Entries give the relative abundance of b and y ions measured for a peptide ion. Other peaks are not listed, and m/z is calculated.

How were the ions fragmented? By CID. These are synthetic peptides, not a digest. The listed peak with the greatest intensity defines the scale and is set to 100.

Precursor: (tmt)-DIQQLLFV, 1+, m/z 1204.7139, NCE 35
[345.197, 2] "b1"|[458.281, 4] "b2"|[586.340, 10] "b3"|[714.398, 28] "b4"|[827.482, 60] "b5"
[860.524, 1] "y7"|[940.567, 100] "b6"|[1087.635, 78] "b7"

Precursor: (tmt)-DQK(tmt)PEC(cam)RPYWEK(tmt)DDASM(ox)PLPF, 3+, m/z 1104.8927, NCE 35
[345.197, 6] "b1"|[473.256, 6] "b2"|[686.874, 9] "b7²⁺"|[778.380, 3] "y7"|[816.932, 3] "b9²⁺"
[830.514, 9] "b3"|[840.911, 3] "y12²⁺"|[893.407, 9] "y8"|[909.972, 6] "b10²⁺"|[970.969, 6] "y14²⁺"
[974.493, 25] "b11²⁺"|[1008.434, 78] "y9"|[1056.609, 25] "b5"|[1129.035, 9] "y16²⁺"|[1153.122, 6] "b12²⁺"
[1210.635, 75] "b13²⁺"|[1268.149, 100] "b14²⁺"|[1303.667, 6] "b15²⁺"|[1347.183, 9] "b16²⁺"|[1365.692, 6] "y10"
[1420.711, 22] "y19²⁺"|[1469.228, 6] "b18²⁺"|[1484.740, 9] "y20²⁺"|[1494.735, 6] "y11"|[1525.770, 22] "b19²⁺"

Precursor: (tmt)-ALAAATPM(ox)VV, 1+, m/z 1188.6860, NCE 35
[414.291, 8] "b2"|[461.243, 2] "y4"|[485.328, 14] "b3"|[556.366, 22] "b4"|[627.403, 34] "b5"
[728.450, 100] "b6"|[888.486, 1] "y9"|[972.539, 6] "b8"|[1071.607, 33] "b9"

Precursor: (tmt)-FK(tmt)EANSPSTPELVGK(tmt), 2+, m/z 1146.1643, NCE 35
[376.276, 29] "y1"|[377.239, 9] "b1"|[433.297, 59] "y2"|[486.800, 2] "y7²⁺"|[530.316, 3] "y8²⁺"
[532.366, 29] "y3"|[616.856, 6] "b7²⁺"|[622.358, 3] "y10²⁺"|[645.450, 33] "y4"|[660.372, 1] "b8²⁺"
[679.380, 1] "y11²⁺"|[710.895, 18] "b9²⁺"|[734.497, 27] "b2"|[774.492, 9] "y5"|[823.943, 37] "b11²⁺"
[863.539, 47] "b3"|[871.545, 100] "y6"|[880.485, 21] "b12²⁺"|[930.019, 16] "b13²⁺"|[934.576, 37] "b4"
[958.049, 28] "y14²⁺"|[958.530, 45] "b14²⁺"|[972.593, 16] "y7"|[1048.619, 63] "b5"|[1059.625, 28] "y8"
[1135.651, 33] "b6"|[1156.677, 45] "y9"|[1232.704, 7] "b7"|[1243.710, 35] "y10"|[1319.736, 27] "b8"
[1357.752, 17] "y11"|[1420.784, 39] "b9"|[1428.790, 32] "y12"|[1517.836, 1] "b10"|[1557.832, 5] "y13"
[1646.879, 36] "b11"|[1759.963, 21] "b12"|[1859.031, 40] "b13"|[1915.090, 11] "y14"|[1916.053, 12] "b14"

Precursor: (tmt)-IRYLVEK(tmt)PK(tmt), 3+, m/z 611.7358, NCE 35
[250.181, 2] "b2²⁺"|[331.713, 3] "b3²⁺"|[343.254, 19] "b1"|[376.276, 43] "y1"|[388.255, 3] "b4²⁺"
[415.797, 58] "y3²⁺"|[437.789, 19] "b5²⁺"|[473.328, 68] "y2"|[480.318, 19] "y4²⁺"|[499.355, 20] "b2"
[502.311, 26] "b6²⁺"|[529.852, 19] "y5²⁺"|[586.394, 16] "y6²⁺"|[662.419, 3] "b3"|[667.926, 36] "y7²⁺"
[680.939, 71] "b7²⁺"|[729.466, 18] "b8²⁺"|[745.977, 8] "y8²⁺"|[775.503, 5] "b4"|[830.586, 100] "y3"
[874.571, 7] "b5"|[959.629, 8] "y4"|[1003.614, 34] "b6"|[1058.697, 1] "y5"|[1360.872, 2] "b7"

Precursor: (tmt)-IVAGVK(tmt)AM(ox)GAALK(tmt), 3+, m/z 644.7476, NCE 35
[316.221, 3] "y4²⁺"|[343.254, 37] "b1"|[344.731, 5] "y5²⁺"|[376.276, 26] "y1"|[442.323, 24] "b2"
[489.360, 13] "y2"|[513.360, 25] "b3"|[513.857, 30] "b6²⁺"|[549.376, 34] "b7²⁺"|[560.397, 18] "y3"
[570.381, 7] "b4"|[631.434, 9] "y4"|[632.397, 17] "y8²⁺"|[669.450, 7] "b5"|[681.931, 5] "y9²⁺"
[686.923, 22] "b10²⁺"|[688.456, 26] "y5"|[710.442, 21] "y10²⁺"|[722.442, 14] "b11²⁺"|[745.960, 36] "y11²⁺"
[778.984, 18] "b12²⁺"|[795.494, 100] "y12²⁺"|[835.491, 6] "y6"|[906.528, 6] "y7"|[1026.708, 1] "b6"
[1097.745, 2] "b7"|[1244.780, 1] "b8"

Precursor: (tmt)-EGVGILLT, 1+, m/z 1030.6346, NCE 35
[359.213, 5] "b1"|[416.234, 6] "b2"|[515.303, 13] "b3"|[572.324, 24] "b4"|[672.429, 1] "y7"
[685.408, 48] "b5"|[798.492, 83] "b6"|[911.576, 100] "b7"

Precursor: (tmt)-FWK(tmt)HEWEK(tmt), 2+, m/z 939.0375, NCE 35
[376.276, 55] "y1"|[377.239, 22] "b1"|[505.318, 17] "y2"|[529.321, 3] "b4²⁺"|[563.318, 16] "b2"
[593.842, 11] "b5²⁺"|[657.882, 17] "y6²⁺"|[686.882, 15] "b6²⁺"|[691.398, 100] "y3"|[751.403, 79] "b7²⁺"
[820.440, 57] "y4"|[920.576, 64] "b3"|[957.499, 71] "y5"|[1057.635, 45] "b4"|[1186.677, 86] "b5"
[1314.757, 29] "y6"|[1372.757, 24] "b6"|[1500.836, 27] "y7"|[1501.799, 69] "b7"

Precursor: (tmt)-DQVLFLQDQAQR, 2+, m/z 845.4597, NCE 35
[303.178, 1] "y2"|[345.197, 17] "b1"|[374.215, 2] "y3"|[473.256, 24] "b2"|[502.273, 50] "y4"
[503.259, 10] "y8²⁺"|[572.324, 27] "b3"|[617.300, 21] "y5"|[685.408, 36] "b4"|[745.359, 14] "y6"
[832.477, 27] "b5"|[858.443, 15] "y7"|[945.561, 41] "b6"|[1005.511, 28] "y8"|[1073.619, 50] "b7"
[1118.595, 33] "y9"|[1188.646, 100] "b8"|[1217.664, 13] "y10"|[1316.705, 4] "b9"|[1345.722, 15] "y11"
[1387.742, 4] "b10"|[1515.800, 6] "b11"

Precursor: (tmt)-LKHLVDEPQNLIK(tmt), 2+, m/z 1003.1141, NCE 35
[343.254, 4] "b1"|[376.276, 41] "y1"|[471.349, 16] "b2"|[489.360, 20] "y2"|[602.444, 3] "y3"
[642.872, 28] "y9²⁺"|[645.374, 1] "b9²⁺"|[699.414, 8] "y10²⁺"|[702.396, 3] "b10²⁺"|[716.487, 100] "y4"
[758.938, 20] "b11²⁺"|[767.943, 53] "y11²⁺"|[815.480, 11] "b12²⁺"|[831.991, 5] "y12²⁺"|[844.545, 16] "y5"
[935.588, 1] "b6"|[941.598, 1] "y6"|[1070.641, 3] "y7"|[1161.683, 20] "b8"|[1289.741, 35] "b9"
[1516.869, 22] "b11"|[1534.879, 12] "y11"|[1629.953, 33] "b12"|[1662.974, 2] "y12"

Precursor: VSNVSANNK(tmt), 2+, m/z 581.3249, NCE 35
[301.151, 17] "b3"|[376.276, 20] "y1"|[381.719, 5] "y5²⁺"|[400.219, 29] "b4"|[431.253, 5] "y6²⁺"
[487.251, 9] "b5"|[488.275, 19] "y7²⁺"|[490.319, 22] "y2"|[531.791, 10] "y8²⁺"|[558.288, 23] "b6"
[604.362, 41] "y3"|[672.331, 7] "b7"|[675.399, 34] "y4"|[762.431, 100] "y5"|[786.374, 7] "b8"
[861.499, 11] "y6"

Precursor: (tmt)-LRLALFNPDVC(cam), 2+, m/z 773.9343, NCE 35
[278.117, 2] "y2"|[343.254, 3] "b1"|[472.318, 4] "b6²⁺"|[490.197, 7] "y4"|[499.355, 1] "b2"
[529.340, 8] "b7²⁺"|[577.866, 3] "b8²⁺"|[604.240, 2] "y5"|[612.439, 2] "b3"|[635.379, 100] "b9²⁺"
[683.477, 2] "b4"|[684.914, 38] "b10²⁺"|[751.308, 6] "y6"|[796.561, 3] "b5"|[943.629, 8] "b6"
[1057.672, 13] "b7"|[1269.752, 3] "b9"|[1368.820, 3] "b10"

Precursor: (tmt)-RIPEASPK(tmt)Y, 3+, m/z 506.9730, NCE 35
[182.081, 5] "y1"|[193.639, 11] "b1²⁺"|[250.181, 3] "b2²⁺"|[298.708, 6] "b3²⁺"|[318.700, 31] "y3²⁺"
[362.216, 11] "y4²⁺"|[363.229, 60] "b4²⁺"|[386.271, 28] "b1"|[397.734, 2] "y5²⁺"|[398.748, 25] "b5²⁺"
[442.264, 53] "b6²⁺"|[462.255, 2] "y6²⁺"|[490.790, 30] "b7²⁺"|[499.355, 11] "b2"|[510.782, 1] "y7²⁺"
[539.339, 26] "y2"|[567.324, 4] "y8²⁺"|[596.408, 2] "b3"|[636.392, 100] "y3"|[669.419, 6] "b8²⁺"
[723.424, 26] "y4"|[725.451, 11] "b4"|[794.461, 29] "y5"|[796.488, 10] "b5"|[883.520, 11] "b6"
[923.504, 1] "y6"|[1020.556, 6] "y7"

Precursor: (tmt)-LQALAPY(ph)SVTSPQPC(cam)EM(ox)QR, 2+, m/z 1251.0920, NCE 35
[450.213, 1] "y3"|[471.313, 21] "b2"|[542.350, 29] "b3"|[655.434, 53] "b4"|[726.471, 100] "b5"
[836.339, 19] "y6"|[888.360, 1] "y14²⁺"|[964.398, 2] "y7"|[1015.939, 2] "y17²⁺"|[1061.450, 35] "y8"
[1066.554, 4] "b7"|[1079.969, 2] "y18²⁺"|[1148.482, 29] "y9"|[1153.586, 4] "b8"|[1252.654, 2] "b9"
[1348.598, 3] "y11"|[1353.702, 4] "b10"|[1435.630, 3] "y12"|[1440.734, 2] "b11"|[1537.786, 1] "b12"
[1665.845, 18] "b13"|[1678.660, 5] "y13"|[1775.713, 58] "y14"|[1846.750, 21] "y15"|[1959.834, 4] "y16"